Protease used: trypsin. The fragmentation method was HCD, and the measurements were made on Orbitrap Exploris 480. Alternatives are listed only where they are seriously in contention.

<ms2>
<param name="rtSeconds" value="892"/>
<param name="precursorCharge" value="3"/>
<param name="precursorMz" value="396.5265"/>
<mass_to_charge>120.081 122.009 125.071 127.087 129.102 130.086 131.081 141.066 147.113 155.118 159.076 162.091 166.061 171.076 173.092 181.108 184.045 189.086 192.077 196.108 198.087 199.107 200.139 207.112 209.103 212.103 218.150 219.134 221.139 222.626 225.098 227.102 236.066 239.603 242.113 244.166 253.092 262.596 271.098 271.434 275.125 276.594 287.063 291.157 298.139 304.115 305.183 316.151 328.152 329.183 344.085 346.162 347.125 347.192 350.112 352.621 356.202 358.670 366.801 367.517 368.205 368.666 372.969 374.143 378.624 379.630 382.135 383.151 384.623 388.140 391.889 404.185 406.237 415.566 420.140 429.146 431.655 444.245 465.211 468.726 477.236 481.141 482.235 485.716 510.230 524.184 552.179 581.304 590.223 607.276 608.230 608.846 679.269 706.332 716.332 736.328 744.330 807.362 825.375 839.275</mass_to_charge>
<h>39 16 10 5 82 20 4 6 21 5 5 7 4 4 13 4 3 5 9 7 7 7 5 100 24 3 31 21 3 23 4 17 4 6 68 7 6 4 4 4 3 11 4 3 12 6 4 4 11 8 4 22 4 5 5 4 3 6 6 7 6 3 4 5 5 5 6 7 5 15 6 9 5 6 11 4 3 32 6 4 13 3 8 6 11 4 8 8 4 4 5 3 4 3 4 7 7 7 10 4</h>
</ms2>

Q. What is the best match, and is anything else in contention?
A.
* SFKEDHPEAK, firm, 99%

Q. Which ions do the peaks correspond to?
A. {"147.113": "y(1)", "218.150": "y(2)", "347.192": "y(3)", "444.245": "y(4)", "222.626": "y(4)^2", "581.304": "y(5)", "291.157": "y(5)^2", "825.375": "y(7)", "477.236": "y(8)^2", "367.517": "y(9)^3", "607.276": "b(5)", "744.330": "b(6)", "485.716": "b(8)^2", "129.102": "y(1)-18", "130.086": "y(1)-17", "200.139": "y(2)-18", "329.183": "y(3)-18", "807.362": "y(7)-18", "404.185": "y(7)-18^2", "468.726": "y(8)-17^2", "207.112": "a(2)", "716.332": "a(6)", "298.139": "internal PEA", "382.135": "internal EDH", "510.230": "internal KEDH", "120.081": "imm. F"}